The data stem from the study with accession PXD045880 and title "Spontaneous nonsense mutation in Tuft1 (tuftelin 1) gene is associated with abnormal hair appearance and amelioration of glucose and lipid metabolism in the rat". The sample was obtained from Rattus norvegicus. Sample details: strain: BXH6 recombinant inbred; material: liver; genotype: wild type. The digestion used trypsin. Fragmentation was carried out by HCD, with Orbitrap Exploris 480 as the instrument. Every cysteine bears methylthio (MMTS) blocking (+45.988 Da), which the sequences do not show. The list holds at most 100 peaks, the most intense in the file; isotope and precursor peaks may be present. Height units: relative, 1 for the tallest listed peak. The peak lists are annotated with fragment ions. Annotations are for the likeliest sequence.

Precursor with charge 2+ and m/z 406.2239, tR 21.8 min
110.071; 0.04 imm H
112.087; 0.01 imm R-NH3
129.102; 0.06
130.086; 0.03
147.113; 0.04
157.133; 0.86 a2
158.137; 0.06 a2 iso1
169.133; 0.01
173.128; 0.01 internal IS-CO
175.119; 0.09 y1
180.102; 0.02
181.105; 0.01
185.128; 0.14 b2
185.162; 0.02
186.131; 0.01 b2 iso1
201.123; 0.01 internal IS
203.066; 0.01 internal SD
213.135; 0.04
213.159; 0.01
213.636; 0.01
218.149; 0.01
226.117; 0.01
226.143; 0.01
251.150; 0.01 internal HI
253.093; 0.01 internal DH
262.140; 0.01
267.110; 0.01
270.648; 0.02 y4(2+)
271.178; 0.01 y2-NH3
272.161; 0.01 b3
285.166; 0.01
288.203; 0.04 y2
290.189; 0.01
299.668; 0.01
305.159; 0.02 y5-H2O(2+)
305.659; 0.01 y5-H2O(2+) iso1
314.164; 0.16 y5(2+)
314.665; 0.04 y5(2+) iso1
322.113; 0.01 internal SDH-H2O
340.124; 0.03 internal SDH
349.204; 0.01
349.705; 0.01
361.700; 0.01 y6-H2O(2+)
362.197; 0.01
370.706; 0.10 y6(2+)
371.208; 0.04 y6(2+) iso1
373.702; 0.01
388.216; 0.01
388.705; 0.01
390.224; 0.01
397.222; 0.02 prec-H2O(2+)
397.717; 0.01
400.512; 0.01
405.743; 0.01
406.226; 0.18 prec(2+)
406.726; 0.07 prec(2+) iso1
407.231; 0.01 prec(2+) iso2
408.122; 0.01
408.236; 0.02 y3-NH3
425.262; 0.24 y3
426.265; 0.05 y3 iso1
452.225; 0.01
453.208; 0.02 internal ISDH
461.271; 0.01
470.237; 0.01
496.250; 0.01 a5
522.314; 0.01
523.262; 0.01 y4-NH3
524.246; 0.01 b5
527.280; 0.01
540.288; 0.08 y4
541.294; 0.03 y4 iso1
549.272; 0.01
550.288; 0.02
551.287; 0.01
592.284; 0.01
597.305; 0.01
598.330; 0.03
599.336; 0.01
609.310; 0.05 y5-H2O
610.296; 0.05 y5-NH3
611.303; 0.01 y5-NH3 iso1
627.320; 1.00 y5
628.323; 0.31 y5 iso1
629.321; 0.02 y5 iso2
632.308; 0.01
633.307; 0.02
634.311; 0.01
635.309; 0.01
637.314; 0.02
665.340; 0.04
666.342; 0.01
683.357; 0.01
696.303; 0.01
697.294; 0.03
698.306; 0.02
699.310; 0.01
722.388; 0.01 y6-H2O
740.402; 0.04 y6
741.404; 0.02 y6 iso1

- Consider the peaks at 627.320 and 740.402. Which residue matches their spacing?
  It works out to 113.082, which fits leucine or isoleucine (L/I) (residue mass 113.084).

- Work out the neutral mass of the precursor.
  The m/z less the proton mass (1.00728), all multiplied by 2, is 810.433 Da.

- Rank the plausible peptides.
    AISDHIR [very strong]

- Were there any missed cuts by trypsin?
  No missed sites.

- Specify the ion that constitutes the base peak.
  The identity of the m/z 627.320 peak is y5: the last 5 residues (SDHIR), charge 1+.

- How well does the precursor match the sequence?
  We calculate m/z 406.2247, so the error is -1.9 ppm.